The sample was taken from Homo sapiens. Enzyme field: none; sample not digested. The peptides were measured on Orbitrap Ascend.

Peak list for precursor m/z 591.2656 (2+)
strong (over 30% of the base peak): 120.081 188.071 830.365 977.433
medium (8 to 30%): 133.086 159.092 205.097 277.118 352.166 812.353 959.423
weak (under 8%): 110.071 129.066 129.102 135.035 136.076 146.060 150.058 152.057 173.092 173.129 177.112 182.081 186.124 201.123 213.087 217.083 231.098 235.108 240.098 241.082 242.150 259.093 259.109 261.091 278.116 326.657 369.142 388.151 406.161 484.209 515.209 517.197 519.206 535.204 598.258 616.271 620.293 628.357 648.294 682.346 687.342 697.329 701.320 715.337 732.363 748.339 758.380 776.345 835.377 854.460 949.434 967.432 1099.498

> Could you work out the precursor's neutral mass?
Neutral mass: 1180.517 Da; formula: (m/z − 1.00728) × 2.

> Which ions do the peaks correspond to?
205.10	y1+ +W
352.17	y2+ +F
231.10	b2+ +ET
616.27	b5+ +RDN
715.34	b6+ +V
830.37	b7+ +D
977.43	b8+ +F
213.09	b2-H2O+
598.26	b5-H2O+
697.33	b6-H2O+
812.35	b7-H2O+
959.42	b8-H2O+
687.34	a6+
949.43	a8+
120.08	immonium F
159.09	immonium W

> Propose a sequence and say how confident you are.
  ETRDNVDFW [high]

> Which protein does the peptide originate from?
Zinc finger protein 518A (ZNF518A, Q6AHZ1), residues 571 to 579.

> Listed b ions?
b2, b5, b6, b7 and b8.